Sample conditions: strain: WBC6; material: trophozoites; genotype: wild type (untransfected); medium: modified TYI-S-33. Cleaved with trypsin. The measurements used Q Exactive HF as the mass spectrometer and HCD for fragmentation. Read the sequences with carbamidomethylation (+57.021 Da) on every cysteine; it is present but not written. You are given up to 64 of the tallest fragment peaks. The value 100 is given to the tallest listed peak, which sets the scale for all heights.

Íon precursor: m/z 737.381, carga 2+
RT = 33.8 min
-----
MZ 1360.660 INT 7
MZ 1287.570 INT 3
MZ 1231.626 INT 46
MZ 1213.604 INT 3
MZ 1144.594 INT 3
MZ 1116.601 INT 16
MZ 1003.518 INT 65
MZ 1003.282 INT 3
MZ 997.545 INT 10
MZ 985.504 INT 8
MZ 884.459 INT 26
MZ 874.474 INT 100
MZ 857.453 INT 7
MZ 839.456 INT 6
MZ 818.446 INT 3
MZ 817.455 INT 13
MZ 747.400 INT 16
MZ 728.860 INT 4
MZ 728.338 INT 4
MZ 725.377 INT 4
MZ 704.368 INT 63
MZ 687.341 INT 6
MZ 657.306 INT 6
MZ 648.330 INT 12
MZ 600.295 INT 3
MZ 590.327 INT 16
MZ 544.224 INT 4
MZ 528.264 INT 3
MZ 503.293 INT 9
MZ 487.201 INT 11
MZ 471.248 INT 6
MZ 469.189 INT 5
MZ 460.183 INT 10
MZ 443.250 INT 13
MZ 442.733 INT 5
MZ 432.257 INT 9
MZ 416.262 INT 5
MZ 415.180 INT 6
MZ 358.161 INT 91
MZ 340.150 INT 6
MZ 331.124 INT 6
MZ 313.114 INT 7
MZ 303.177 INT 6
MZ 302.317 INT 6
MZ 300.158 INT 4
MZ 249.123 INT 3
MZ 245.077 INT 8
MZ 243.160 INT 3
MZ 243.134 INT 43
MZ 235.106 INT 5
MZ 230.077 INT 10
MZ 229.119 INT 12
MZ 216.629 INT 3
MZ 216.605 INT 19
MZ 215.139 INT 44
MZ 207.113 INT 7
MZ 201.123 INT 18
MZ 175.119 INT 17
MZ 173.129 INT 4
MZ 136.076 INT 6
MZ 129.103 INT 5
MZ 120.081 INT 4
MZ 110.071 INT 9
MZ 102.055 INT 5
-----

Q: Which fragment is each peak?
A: 175.119 is y1 +R, 303.177 is y2 +Q, 416.262 is y3 +L, 503.293 is y4 +S, 590.327 is y5 +S, 704.368 is y6 +N, 817.455 is y7 +I, 874.474 is y8 +G, 1003.518 is y9 +E, 1116.601 is y10 +L, 1231.626 is y11 +D, 1360.660 is y12 +E, 243.134 is b2 +IE, 358.161 is b3 +D, 471.248 is b4 +L, 657.306 is b6 +EG, 687.341 is y6-NH3, 857.453 is y8-NH3, 985.504 is y9-H2O, 340.150 is b3-H2O, 215.139 is a2, 443.250 is a4, 728.860 is parent-NH3++, 173.129 is internal SL-CO, 201.123 is internal SL, 229.119 is internal DL, 245.077 is internal ED, 300.158 is internal LEG, 415.180 is internal DLEG, 487.201 is internal EDLE, 102.055 is immonium E

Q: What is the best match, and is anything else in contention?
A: IEDLEGINSSLQR (prob. 99%)
Probable co-eluting peptide: NDTFIHVTDLSGR [z=2] - 230.077 is b2, 331.124 is b3, 432.257 is y4, 648.330 is y6, 728.338 is b6, 747.400 is y7, 884.459 is y8, 997.545 is y9